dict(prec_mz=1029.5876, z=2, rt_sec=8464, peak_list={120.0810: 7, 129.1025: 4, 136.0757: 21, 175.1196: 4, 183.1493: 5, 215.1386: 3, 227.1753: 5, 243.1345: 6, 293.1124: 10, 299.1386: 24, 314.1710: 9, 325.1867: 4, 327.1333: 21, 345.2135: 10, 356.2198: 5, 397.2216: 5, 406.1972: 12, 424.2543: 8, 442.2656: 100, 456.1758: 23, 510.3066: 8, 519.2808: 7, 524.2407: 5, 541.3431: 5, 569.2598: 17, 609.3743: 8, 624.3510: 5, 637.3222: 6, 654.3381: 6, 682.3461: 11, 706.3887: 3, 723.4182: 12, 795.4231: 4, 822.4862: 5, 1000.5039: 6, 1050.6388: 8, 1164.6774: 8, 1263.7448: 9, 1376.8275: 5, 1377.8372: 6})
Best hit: YYELLIVNPIWLVPPTK
Match probability: 0.99
Modifications: none
Precursor error: +0.2 ppm
Intensity explained: 83%
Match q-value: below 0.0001
Protein match: Chloride channel CLIC-like protein 1 (Clcc1, Q99LI2)
Protein positions: 282-298
Taxon: Mus musculus
Order not fixed by the main ion series: P9-V13, P15-K17
What each peak is:
345.2135: y(3)
442.2656: y(4)
1050.6388: y(9)
1164.6774: y(10)
1263.7448: y(11)
1376.8275: y(12)
327.1333: b(2)
456.1758: b(3)
569.2598: b(4)
682.3461: b(5)
795.4231: b(6)
129.1025: y(1)-H2O
424.2543: y(4)-H2O
822.4862: y(7)-H2O
299.1386: a(2)
215.1386: int EL-CO
227.1753: int LL
243.1345: int EL
293.1124: int YE
325.1867: int NPI
356.2198: int ELL
397.2216: int PIW
406.1972: int YEL
510.3066: int PIWL
519.2808: int YELL
609.3743: int PIWLV
136.0757: imm(Y)
1377.8372: y(12) isotope

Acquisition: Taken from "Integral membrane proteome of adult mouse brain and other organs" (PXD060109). In terms of species, the sample is from Mus musculus. Conditions of this sample: genotype: wild type; material: intestine; extract: integral membrane fraction (carbonate-extracted); time: adult. Proteolytic enzyme: trypsin.